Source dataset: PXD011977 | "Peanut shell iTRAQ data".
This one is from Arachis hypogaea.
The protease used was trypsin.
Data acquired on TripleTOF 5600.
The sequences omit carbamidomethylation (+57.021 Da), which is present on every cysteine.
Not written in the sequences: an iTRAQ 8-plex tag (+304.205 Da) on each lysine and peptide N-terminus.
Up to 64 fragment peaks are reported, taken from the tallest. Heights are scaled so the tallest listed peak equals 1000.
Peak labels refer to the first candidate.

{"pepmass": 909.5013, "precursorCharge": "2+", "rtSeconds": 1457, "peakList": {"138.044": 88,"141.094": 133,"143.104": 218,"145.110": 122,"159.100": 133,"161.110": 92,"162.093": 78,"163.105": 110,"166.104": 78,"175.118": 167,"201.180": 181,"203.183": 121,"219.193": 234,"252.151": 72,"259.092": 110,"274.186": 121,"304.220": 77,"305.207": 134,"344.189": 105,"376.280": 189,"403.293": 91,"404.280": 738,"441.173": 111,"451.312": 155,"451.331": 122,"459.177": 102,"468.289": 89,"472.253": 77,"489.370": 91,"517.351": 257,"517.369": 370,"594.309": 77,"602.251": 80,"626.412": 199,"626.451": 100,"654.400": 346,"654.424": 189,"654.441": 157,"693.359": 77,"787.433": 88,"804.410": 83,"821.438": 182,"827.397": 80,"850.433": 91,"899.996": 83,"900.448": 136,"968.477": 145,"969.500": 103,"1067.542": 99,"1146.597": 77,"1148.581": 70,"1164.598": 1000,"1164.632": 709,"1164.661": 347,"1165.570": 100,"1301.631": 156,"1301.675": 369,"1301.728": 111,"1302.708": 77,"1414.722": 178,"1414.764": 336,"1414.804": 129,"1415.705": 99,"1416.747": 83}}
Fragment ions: 175.118 y1 +R; 594.309 y5; 693.359 y6 +V; 821.438 y7 +Q; 968.477 y8 +F; 1067.542 y9 +V; 1164.632 y10 +P; 1301.675 y11 +H; 1414.764 y12 +L; 404.280 b1 +V; 517.369 b2 +L; 654.424 b3 +H; 804.410 y7-NH3; 376.280 a1; 489.370 a2; 472.253 PVFQ internal
Call: VLHPVFQVYGQAR (prob. 99%)
Mods: only the fixed ones | Calculated mass: 1817.0255 Da | Share of listed intensity explained: 36%